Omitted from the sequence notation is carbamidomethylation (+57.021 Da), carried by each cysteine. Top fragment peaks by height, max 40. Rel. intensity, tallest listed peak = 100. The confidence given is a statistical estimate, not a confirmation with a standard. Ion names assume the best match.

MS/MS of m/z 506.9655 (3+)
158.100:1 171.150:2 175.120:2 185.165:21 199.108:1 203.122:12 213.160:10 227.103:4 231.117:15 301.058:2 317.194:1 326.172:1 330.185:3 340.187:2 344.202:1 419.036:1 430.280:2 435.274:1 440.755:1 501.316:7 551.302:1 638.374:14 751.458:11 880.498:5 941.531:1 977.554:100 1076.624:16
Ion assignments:
175.120 y1 +R
317.194 y3 +AA
430.280 y4 +L
501.316 y5 +A
638.374 y6 +H
751.458 y7 +I
880.498 y8 +E
440.755 y8^2
977.554 y9 +P
1076.624 y10 +V
213.160 b2 +LV
344.202 b3 +M
185.165 a2
199.108 PE-CO internal
203.122 VM-CO internal
227.103 PE internal
231.117 VM internal
326.172 VPE internal
330.185 VMV internal
340.187 PEI internal
435.274 IHAL internal
Hits:
1. LVMVVPEIHALAAR (99%)
PTMs: none | Elemental formula: C69H119N19O17S | Calculated mass: 1517.8752 Da | Precursor error: -0.4 ppm | Intensity explained: 96% | Measured neutral mass: 1517.875 Da

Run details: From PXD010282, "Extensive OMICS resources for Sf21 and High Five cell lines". Organisms in this study: Spodoptera frugiperda and Trichoplusia ni. Sample conditions: strain: High Five; material: cells; extract: tryptic peptides, high pH reversed-phase prefractionated; method: MaxQuant Andromeda peak list, HCD FTMS. The digest was prepared with trypsin. Fragments with a clear isotope pattern were recalculated as singly charged ions.